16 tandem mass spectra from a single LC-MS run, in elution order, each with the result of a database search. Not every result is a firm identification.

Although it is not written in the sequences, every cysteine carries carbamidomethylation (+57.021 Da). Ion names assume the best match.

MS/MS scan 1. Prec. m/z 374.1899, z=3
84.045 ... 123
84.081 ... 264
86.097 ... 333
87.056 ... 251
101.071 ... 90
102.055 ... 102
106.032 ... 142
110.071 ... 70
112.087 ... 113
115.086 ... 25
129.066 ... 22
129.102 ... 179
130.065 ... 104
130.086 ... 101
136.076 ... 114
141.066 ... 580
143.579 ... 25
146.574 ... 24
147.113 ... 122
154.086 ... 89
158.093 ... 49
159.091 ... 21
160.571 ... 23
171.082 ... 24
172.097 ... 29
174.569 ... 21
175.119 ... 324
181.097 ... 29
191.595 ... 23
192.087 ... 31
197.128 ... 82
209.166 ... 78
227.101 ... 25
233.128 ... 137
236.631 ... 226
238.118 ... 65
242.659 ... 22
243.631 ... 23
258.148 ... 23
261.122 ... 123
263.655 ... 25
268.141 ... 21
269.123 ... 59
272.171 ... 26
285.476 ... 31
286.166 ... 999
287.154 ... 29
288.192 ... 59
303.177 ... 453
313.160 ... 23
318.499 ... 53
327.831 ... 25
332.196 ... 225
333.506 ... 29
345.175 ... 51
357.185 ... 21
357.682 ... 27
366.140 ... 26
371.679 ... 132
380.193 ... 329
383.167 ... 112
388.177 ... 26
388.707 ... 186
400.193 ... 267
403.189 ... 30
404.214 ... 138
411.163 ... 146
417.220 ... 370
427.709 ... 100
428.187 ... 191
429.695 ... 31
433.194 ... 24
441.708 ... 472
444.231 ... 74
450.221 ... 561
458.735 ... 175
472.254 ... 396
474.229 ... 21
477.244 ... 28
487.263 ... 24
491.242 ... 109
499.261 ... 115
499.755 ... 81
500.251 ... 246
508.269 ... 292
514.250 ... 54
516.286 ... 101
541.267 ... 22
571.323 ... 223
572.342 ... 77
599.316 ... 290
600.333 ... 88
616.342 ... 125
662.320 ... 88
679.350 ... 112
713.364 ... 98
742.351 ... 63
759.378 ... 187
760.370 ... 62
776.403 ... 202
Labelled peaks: none made
Call: no confident match

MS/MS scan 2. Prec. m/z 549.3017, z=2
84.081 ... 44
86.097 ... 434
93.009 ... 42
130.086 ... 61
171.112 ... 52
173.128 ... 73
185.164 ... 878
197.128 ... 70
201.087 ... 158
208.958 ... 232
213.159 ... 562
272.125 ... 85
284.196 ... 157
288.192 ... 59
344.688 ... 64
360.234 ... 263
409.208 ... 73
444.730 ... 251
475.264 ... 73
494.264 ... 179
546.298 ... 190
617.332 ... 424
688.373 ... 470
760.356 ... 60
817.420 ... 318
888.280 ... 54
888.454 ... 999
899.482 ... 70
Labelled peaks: none made
Call: unassigned

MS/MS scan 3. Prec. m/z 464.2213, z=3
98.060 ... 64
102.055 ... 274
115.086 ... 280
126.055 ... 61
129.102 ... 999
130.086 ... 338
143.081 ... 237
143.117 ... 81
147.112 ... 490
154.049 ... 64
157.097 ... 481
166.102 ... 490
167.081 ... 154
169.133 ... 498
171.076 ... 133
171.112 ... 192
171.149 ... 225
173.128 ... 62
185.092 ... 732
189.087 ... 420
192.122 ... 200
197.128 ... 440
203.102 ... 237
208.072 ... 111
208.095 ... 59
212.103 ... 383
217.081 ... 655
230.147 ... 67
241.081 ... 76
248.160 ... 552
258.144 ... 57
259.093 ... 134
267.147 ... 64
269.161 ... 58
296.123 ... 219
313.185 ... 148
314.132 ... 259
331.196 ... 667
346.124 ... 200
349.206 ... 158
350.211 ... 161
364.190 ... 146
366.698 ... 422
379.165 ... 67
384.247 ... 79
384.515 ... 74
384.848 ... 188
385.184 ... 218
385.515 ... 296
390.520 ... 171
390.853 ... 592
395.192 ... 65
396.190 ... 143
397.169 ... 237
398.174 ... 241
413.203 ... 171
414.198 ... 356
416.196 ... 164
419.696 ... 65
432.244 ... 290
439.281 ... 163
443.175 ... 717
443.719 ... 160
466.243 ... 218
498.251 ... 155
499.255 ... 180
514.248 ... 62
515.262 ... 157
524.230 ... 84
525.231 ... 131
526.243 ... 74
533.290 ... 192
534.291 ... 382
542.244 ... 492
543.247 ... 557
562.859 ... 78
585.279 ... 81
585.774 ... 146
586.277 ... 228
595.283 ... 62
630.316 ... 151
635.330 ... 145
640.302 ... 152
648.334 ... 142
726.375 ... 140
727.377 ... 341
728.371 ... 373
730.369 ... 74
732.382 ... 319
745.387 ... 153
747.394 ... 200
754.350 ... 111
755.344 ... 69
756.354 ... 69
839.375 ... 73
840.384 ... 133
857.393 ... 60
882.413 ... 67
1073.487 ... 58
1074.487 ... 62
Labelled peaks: none made
Call: no peptide assigned

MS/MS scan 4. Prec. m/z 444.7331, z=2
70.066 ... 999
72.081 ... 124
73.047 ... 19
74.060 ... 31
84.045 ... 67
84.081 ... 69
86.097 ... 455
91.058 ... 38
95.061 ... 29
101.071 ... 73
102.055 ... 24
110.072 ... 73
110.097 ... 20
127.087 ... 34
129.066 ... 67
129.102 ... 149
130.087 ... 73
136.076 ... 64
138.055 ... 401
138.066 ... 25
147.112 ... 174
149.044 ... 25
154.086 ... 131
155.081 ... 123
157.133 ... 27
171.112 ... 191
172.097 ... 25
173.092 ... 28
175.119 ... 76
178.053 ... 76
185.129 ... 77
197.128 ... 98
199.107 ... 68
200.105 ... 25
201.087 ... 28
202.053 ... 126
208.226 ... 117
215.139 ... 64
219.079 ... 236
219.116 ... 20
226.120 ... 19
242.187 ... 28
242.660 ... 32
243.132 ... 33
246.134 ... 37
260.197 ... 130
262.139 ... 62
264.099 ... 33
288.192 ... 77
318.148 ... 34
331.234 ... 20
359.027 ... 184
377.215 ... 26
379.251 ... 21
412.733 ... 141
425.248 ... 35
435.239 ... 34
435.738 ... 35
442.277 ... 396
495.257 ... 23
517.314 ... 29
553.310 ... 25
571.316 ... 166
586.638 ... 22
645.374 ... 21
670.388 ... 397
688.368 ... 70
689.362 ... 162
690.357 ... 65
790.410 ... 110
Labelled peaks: {"immonium P": 70.066, "immonium V": 72.081, "immonium E-H2O": 84.045, "immonium L/I": 86.097, "immonium E": 102.055, "b2-CH4SO": 155.081, "internal-LG": 171.112, "y1": 175.119, "b2": 219.079, "b3": 318.148, "p-CH4SO^2+": 412.733, "y4-NH3": 425.248, "y4": 442.277, "y5-H2O": 553.310, "y5": 571.316, "y6": 670.388}
Call: AM[Oxidation]VEPLGR, probability 50%

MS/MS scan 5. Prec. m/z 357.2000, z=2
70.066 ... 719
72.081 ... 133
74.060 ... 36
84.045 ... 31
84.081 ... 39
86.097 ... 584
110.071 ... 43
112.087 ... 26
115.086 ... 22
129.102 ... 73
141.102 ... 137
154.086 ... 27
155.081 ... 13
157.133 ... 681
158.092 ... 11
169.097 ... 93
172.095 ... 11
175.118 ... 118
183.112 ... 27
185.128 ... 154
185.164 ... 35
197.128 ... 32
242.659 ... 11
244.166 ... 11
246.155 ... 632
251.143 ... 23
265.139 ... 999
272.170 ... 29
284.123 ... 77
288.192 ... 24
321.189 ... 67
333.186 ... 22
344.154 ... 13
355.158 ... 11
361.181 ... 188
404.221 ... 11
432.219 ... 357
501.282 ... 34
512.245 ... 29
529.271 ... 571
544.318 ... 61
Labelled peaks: {"immonium P": 70.066, "immonium L/I": 86.097, "immonium R-NH3": 112.087, "internal-PA-CO": 141.102, "a2": 157.133, "y1-NH3": 158.092, "internal-PA": 169.097, "y1": 175.118, "b2": 185.128, "y2": 246.155, "y5^2+": 265.139, "internal-PAD": 284.123, "y3-NH3": 344.154, "internal-PADA": 355.158, "y3": 361.181, "y4": 432.219, "y5-NH3": 512.245, "y5": 529.271}
Call: ALPADAR, probability 90%
Theoretical neutral mass: 712.3868 Da
Error: -1.9 ppm

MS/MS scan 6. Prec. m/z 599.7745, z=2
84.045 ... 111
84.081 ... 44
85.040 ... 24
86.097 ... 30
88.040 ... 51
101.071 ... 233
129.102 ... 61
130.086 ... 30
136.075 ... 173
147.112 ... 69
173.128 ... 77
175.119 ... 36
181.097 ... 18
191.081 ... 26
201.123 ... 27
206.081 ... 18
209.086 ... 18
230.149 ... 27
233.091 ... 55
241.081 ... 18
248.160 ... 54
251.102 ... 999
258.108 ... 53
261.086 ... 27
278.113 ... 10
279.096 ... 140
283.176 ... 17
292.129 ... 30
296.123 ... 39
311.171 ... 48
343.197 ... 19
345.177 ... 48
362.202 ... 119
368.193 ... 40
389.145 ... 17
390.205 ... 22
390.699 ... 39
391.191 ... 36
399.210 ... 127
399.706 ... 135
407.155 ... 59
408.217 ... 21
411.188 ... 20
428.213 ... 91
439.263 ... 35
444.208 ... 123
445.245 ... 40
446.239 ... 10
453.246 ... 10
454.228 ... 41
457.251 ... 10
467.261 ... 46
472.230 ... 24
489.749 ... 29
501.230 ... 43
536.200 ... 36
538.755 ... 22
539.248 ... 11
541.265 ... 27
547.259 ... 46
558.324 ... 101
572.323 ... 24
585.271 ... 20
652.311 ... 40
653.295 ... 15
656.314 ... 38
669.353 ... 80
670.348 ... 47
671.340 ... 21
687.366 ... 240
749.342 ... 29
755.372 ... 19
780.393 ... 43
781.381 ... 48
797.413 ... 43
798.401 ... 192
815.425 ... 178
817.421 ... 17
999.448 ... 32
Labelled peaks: none made
Call: not identified

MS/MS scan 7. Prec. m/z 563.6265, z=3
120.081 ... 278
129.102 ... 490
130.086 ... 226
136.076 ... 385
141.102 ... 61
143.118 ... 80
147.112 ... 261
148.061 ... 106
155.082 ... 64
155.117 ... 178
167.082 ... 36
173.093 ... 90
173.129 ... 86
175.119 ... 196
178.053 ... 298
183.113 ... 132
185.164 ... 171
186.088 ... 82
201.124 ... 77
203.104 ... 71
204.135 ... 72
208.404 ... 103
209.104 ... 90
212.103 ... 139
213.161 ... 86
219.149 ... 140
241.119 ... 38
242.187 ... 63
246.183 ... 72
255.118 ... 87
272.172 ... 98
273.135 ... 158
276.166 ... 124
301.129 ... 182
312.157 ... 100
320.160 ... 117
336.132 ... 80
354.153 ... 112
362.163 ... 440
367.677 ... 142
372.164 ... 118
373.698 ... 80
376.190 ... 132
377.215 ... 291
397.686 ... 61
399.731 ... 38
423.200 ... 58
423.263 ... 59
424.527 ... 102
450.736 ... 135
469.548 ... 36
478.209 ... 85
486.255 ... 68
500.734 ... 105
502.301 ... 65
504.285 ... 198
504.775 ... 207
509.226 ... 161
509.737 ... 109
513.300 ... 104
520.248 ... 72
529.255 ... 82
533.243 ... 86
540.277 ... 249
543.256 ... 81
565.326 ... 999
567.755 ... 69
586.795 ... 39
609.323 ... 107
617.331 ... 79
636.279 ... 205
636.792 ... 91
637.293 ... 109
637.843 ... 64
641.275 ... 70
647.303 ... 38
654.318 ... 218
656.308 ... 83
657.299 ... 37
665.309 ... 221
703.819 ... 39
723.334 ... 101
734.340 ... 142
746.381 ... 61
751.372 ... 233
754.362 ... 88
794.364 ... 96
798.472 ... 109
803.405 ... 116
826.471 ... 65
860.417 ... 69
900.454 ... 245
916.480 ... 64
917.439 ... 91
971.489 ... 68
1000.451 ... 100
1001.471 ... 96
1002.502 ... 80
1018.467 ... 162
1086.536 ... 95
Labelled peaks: none made
Call: no confident match

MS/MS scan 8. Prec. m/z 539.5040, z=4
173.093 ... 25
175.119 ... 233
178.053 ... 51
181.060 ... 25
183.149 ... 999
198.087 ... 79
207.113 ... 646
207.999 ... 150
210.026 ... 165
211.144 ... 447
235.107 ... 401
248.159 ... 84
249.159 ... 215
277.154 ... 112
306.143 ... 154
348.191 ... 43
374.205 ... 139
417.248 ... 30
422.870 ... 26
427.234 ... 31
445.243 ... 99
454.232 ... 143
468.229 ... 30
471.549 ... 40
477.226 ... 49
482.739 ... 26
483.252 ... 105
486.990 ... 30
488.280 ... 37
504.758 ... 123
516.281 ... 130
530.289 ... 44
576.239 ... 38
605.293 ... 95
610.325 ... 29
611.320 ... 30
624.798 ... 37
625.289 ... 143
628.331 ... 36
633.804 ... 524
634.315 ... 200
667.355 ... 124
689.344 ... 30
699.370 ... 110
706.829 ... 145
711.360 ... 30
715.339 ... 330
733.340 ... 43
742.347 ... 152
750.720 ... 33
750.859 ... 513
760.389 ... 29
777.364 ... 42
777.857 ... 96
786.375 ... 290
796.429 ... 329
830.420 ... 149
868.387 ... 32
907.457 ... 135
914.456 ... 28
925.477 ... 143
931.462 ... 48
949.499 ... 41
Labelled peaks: none made
Call: no confident match

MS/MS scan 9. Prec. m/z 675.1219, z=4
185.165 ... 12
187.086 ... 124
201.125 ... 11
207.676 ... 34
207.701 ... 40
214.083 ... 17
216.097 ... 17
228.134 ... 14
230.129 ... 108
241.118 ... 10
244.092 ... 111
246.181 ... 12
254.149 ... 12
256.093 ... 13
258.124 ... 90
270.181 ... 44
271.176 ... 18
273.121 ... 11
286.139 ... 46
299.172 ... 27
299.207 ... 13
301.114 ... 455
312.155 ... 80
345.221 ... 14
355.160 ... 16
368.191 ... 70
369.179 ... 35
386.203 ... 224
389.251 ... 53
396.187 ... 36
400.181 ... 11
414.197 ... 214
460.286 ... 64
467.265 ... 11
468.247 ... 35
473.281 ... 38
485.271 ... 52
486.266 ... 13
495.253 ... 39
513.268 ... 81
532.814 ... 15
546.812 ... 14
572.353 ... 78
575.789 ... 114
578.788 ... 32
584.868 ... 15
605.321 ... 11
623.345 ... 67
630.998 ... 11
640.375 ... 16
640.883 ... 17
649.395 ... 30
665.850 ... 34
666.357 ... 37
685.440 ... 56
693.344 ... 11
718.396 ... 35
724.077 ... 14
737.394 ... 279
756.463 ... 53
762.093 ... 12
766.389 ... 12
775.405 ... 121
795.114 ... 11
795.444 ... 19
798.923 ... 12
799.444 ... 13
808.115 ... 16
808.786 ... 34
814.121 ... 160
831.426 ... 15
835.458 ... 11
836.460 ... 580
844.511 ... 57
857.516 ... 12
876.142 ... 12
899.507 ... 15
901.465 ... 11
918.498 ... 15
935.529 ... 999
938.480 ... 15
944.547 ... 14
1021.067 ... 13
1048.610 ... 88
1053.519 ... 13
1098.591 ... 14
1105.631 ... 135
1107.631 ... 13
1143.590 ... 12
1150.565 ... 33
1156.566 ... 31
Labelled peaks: none made
Call: no peptide assigned

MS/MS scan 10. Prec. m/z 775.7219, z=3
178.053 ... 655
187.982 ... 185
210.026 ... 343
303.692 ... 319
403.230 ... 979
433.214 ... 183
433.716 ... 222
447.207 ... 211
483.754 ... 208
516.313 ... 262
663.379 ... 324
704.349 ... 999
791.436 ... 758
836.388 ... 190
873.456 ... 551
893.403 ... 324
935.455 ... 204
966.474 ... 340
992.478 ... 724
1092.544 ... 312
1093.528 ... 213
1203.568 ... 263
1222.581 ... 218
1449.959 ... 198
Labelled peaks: none made
Call: unassigned

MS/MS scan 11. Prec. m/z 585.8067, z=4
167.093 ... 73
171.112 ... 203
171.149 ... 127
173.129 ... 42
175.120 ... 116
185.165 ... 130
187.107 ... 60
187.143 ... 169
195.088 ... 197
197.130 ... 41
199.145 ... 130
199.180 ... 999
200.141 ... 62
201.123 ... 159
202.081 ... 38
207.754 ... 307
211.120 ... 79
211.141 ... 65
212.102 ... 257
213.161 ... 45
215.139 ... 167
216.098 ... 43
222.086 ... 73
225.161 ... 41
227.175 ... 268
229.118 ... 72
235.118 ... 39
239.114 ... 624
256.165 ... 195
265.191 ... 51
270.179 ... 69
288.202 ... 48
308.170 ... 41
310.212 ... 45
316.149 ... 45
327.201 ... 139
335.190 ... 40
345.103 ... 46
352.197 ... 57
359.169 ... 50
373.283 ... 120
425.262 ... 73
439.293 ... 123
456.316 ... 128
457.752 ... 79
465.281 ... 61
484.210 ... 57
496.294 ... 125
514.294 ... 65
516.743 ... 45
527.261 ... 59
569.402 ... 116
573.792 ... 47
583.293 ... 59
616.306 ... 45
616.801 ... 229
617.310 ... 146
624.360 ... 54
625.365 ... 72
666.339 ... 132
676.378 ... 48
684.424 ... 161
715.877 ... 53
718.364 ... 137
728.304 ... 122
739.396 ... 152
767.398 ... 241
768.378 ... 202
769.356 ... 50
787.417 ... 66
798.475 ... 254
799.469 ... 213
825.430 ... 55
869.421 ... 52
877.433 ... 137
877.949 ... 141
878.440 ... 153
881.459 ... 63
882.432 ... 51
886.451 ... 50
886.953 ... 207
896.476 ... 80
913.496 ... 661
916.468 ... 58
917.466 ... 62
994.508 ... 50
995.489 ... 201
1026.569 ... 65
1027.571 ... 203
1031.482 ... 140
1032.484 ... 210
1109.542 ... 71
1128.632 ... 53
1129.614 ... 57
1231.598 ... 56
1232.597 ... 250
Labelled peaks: none made
Call: no peptide assigned

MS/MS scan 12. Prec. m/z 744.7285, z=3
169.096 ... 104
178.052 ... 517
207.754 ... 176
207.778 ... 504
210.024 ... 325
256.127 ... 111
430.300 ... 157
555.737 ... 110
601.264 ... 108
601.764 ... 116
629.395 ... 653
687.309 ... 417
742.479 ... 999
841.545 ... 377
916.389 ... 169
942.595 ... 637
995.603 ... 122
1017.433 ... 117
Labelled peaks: none made
Call: unidentified

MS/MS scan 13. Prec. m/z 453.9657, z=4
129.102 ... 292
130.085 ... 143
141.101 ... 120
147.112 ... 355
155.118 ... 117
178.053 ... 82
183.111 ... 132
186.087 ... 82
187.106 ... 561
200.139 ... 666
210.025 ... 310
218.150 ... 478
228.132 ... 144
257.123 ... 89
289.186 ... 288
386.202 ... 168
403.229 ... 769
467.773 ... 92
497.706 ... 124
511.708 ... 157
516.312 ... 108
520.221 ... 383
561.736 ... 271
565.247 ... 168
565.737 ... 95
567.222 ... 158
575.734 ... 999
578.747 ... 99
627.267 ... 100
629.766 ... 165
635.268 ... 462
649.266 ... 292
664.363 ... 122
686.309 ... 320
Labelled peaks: none made
Call: none found

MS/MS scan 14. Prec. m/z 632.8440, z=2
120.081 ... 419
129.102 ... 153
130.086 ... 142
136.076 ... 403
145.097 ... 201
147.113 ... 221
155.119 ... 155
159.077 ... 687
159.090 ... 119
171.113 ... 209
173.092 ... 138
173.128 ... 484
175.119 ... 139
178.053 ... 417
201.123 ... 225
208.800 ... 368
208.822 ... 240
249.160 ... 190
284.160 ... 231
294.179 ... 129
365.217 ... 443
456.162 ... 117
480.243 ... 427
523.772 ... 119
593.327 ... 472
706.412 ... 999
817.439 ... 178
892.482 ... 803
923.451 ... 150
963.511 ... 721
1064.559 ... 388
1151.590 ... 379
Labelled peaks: {"immonium F": 120.081, "immonium W": 159.090, "a2": 173.128, "y1": 175.119, "b2": 201.123, "b8-H2O^2+": 480.243, "y8-H2O^2+": 523.772, "y5": 706.412, "y6": 892.482, "y8": 1064.559}
Call: SIATWFDRLR, probability 25%; or LEREARTYAR, probability 5%
The fragments do not clearly separate these candidates.

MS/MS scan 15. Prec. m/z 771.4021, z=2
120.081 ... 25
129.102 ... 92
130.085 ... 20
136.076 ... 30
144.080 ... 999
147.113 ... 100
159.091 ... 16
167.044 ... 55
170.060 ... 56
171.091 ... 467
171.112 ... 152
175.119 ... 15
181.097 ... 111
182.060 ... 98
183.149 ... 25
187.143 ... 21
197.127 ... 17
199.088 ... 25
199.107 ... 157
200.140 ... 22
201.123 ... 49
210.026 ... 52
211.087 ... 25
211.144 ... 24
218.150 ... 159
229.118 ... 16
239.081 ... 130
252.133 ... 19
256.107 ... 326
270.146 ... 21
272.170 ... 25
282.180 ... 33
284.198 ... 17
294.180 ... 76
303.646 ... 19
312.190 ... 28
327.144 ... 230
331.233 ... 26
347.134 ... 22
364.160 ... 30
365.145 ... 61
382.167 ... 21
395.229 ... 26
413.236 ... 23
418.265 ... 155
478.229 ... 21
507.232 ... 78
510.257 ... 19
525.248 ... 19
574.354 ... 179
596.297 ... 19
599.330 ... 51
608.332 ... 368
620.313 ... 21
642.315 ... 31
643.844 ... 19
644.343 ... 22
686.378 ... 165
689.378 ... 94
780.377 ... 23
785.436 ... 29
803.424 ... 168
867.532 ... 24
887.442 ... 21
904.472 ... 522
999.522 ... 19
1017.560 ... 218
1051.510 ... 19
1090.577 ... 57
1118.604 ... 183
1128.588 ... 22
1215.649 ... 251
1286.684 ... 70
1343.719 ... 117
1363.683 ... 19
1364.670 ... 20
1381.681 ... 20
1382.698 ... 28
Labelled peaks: none made
Call: unassigned

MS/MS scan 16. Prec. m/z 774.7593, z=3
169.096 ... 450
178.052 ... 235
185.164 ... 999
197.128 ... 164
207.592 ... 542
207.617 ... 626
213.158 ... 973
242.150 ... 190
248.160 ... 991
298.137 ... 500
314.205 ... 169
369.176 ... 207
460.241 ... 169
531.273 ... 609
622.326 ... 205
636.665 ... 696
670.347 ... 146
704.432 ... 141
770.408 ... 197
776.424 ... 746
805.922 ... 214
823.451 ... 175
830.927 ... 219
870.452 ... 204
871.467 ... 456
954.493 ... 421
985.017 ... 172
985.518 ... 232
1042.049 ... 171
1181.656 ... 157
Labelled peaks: none made
Call: unknown

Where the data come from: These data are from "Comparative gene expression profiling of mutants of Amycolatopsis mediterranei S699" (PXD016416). The analysed material came from Amycolatopsis mediterranei S699. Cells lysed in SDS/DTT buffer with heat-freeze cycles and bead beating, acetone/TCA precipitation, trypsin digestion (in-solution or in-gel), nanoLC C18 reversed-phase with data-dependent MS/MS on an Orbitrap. Sample details: material: cells. Proteins were digested with trypsin. The measurements were made on Q Exactive.